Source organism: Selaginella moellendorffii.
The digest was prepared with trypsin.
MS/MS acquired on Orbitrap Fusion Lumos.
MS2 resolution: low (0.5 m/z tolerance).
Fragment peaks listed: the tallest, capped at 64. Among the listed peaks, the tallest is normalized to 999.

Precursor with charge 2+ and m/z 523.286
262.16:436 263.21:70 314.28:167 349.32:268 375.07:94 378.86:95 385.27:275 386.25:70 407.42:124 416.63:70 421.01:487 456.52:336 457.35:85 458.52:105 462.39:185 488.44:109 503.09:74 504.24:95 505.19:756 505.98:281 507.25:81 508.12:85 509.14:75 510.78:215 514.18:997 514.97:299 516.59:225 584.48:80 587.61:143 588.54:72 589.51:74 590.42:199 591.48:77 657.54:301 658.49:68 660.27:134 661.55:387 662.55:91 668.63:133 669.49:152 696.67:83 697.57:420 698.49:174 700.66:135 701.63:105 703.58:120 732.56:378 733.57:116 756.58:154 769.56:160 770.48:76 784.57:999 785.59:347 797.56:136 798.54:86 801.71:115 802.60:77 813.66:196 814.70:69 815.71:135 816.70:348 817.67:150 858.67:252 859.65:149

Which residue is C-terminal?
R (arginine).

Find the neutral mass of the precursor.
The value is 1044.557 Da, the product of (m/z − 1.00728) and 2.

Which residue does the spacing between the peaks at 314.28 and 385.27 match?
Spacing 70.99 -> alanine (A), residue mass 71.04.

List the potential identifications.
[+42.0106]-ATVAAQISSR
Match probability: 99%

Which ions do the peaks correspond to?
b8: 784.57
precursor-H2O^2+: 514.18
y2: 262.16
b7: 697.57
y6: 661.55
y7: 732.56
b8 M+1: 785.59
b5: 456.52
b4: 385.27
y3: 349.32
y5: 590.42
y4: 462.39
b7 M+1: 698.49
b3: 314.28
y7 M+1: 733.57
y6 M+1: 662.55
b5 M+1: 457.35
b6: 584.48
y5 M+1: 591.48
b4 M+1: 386.25
y8^2+: 416.63

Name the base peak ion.
m/z 784.57 = b8; the first 8 residues (ATVAAQIS), charge 1+.

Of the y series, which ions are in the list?
y2, y3, y4, y5, y6, y7 and y8.

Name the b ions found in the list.
b3, b4, b5, b6, b7 and b8.